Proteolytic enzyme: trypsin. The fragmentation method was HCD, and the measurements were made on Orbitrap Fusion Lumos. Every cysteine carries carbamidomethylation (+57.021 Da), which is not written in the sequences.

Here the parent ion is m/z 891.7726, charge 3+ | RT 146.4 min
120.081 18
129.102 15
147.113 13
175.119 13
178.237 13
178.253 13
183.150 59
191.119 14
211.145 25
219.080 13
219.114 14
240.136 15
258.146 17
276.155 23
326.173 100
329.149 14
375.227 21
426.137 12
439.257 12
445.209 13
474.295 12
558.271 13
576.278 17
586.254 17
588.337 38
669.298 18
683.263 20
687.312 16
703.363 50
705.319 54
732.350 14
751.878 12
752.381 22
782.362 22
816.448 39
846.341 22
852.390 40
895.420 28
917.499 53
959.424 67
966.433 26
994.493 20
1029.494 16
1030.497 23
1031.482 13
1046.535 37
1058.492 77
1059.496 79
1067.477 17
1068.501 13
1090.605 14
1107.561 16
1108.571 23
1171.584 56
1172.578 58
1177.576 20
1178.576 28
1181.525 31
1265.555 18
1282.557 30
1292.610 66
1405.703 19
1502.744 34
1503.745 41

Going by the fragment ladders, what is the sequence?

Converting the precursor at m/z 891.7726 (3+) to neutral mass gives 2672.296 Da.

y-ion ladder, read starting at the C-terminus, from H2O plus a proton (19.018):
y1 147.113: +128.095 = K
y2 276.155: +129.042 = E
y3 375.227: +99.072 = V
y4 474.295: +99.068 = V
y5 588.337: +114.042 = N
y6 703.363: +115.026 = D
y7 816.448: +113.085 = L/I
y8 917.499: +101.051 = T
y9 1046.535: +129.036 = E
y10 1177.576: +131.041 = M
y11 1292.610: +115.034 = D
y12 1405.703: +113.093 = L/I
y13 1502.744: +97.041 = P
What is left from the last y ion to MH+: 1170.56 = a gap, left open

From a start of one proton (1.007), the b ions read from the N-terminal end:
b ion 683.263: +682.256 = a gap, left open
b ion 846.341: +163.078 = Y
b ion 959.424: +113.083 = L/I
b ion 1058.492: +99.068 = V
b ion 1171.584: +113.092 = L/I

Combined: [gap 682.256]YLVLPLDMETLDNVVEK. These steps give only the mass of each gap. Mass does not tell L from I, so L stands for either.

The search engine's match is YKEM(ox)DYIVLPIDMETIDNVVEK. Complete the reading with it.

682.256 Da is YKEM(ox)D, whose residues add up to 682.263.
Whole peptide: calculated 2672.297 Da, measured 2672.296.

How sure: very strong
Fragment annotation: int PID (326.173) | b8+ M+1 (1059.496) | b8+ (1058.492) | b7+ (959.424) | y11+ (1292.610) | b9+ M+1 (1172.578) | b9+ (1171.584) | y8+ (917.499) | y6+ (703.363) | y13+ M+1 (1503.745) | y7+ (816.448) | y5+ (588.337) | y9+ (1046.535) | y13+ (1502.744) | y10+ M+1 (1178.576) | b7-CH4SO+ (895.420) | y2+ (276.155) | a8+ (1030.497) | b6+ (846.341) | y3+ (375.227) | y10+ (1177.576) | b5+ (683.263) | b8-CH4SO+ (994.493) | y12+ (1405.703) | y2-H2O+ (258.146) | int PIDME (586.254) | y1-H2O+ (129.102) | int DNV (329.149) | y1+ (147.113) | y13++ (751.878) | int LPID (439.257) | int M(ox)DY (426.137) | y4+ (474.295)